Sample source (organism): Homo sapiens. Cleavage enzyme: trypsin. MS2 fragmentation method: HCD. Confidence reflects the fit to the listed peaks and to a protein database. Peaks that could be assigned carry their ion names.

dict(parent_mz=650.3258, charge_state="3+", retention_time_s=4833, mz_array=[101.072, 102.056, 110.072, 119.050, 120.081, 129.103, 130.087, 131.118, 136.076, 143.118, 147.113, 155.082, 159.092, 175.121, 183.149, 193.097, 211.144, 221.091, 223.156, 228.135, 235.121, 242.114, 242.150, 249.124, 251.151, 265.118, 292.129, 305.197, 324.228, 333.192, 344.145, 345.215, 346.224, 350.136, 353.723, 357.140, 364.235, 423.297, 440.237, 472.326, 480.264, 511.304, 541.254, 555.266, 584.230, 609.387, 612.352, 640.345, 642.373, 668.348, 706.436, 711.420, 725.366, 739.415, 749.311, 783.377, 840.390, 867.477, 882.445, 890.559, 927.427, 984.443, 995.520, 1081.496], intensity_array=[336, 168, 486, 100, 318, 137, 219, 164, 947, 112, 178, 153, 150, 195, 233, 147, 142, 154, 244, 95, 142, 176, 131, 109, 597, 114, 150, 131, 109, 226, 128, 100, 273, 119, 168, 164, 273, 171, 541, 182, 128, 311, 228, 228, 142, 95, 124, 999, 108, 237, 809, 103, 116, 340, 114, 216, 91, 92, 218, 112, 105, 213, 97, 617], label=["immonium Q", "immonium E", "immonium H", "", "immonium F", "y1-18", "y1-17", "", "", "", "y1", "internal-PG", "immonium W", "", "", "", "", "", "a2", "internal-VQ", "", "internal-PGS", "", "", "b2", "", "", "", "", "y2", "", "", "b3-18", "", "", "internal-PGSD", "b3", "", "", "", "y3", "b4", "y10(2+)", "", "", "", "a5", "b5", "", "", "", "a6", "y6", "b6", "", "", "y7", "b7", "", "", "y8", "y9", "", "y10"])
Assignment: HLLFEVQPGSDSSAFWK at M+1 (confidence 90%)
Elemental formula: C91H130N22O26 | Explained intensity: 53% | Bond coverage: 13 of 16 | From protein: RING finger protein 141 (RNF141, Q8WVD5) | Species: Homo sapiens | Neutral mass: 1947.956 Da (M+1 peak) | Residues the ladder does not order: H1-L2, S12-A14